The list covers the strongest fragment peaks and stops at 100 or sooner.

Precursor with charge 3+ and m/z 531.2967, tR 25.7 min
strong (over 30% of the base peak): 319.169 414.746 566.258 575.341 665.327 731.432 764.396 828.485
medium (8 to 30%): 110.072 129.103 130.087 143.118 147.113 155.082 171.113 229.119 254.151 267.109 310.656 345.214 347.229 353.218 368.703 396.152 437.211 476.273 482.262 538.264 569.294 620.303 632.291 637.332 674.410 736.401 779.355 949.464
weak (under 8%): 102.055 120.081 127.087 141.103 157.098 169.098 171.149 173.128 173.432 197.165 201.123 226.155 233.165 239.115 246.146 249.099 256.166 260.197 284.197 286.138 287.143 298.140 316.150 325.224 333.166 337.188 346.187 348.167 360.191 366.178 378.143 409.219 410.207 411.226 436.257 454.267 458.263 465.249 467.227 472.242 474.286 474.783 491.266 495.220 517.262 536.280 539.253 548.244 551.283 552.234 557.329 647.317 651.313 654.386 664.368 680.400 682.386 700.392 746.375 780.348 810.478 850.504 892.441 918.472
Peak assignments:
* 147.11 = y1+
* 260.20 = y2+
* 347.23 = y3+
* 476.27 = y4+
* 575.34 = y5+
* 674.41 = y6+
* 731.43 = y7+
* 828.49 = y8+
* 414.75 = y8++
* 171.11 = b2+
* 437.21 = b4+
* 566.26 = b5+
* 665.33 = b6+
* 333.17 = b6++
* 764.40 = b7+
* 918.47 = b9+
* 129.10 = y1-H2O+
* 130.09 = y1-NH3+
* 458.26 = y4-H2O+
* 557.33 = y5-H2O+
* 810.48 = y8-H2O+
* 548.24 = b5-H2O+
* 647.32 = b6-H2O+
* 143.12 = a2+
* 409.22 = a4+
* 538.26 = a5+
* 637.33 = a6+
* 736.40 = a7+
* 127.09 = PG-CO internal
* 155.08 = PG internal
* 157.10 = GV internal
* 173.13 = SL-CO internal
* 201.12 = SL internal
* 229.12 = EV internal
* 239.12 = EH-CO internal
* 249.10 = EH-H2O internal
* 254.15 = VPG internal
* 256.17 = GVV internal
* 267.11 = EH internal
* 298.14 = VES-H2O internal
* 316.15 = VES internal
* 348.17 = HEV-H2O internal
* 353.22 = VVPG internal
* 366.18 = HEV internal
* 378.14 = EHE-H2O internal
* 396.15 = EHE internal
* 465.25 = HEVV internal
* 482.26 = PGVVE internal
* 495.22 = EHEV internal
* 569.29 = PGVVES internal
* 102.06 = immonium E
* 110.07 = immonium H
Matches:
1. GLEHEVVPGVVESLK	near certain
Theoretical neutral mass: 1590.8617 Da; Precursor mass error: +4.1 ppm; Explained intensity: 74%; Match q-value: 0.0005; Precursor neutral mass: 1590.868 Da; Termini: one end was not made by the enzyme; Residues whose order the peaks leave open: G1-L2, E3-H4

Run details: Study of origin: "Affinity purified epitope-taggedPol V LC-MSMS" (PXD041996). This one is from Arabidopsis thaliana. Sample conditions: strain: T87 cell line; material: cultured cells; genotype: stably expressing 3xFLAG-10xHis-NRPE1 and GFP; extract: anti-FLAG affinity purified Pol V complex; medium: JPL3 medium. The enzyme used for digestion was trypsin. Instrument: Q Exactive, HCD.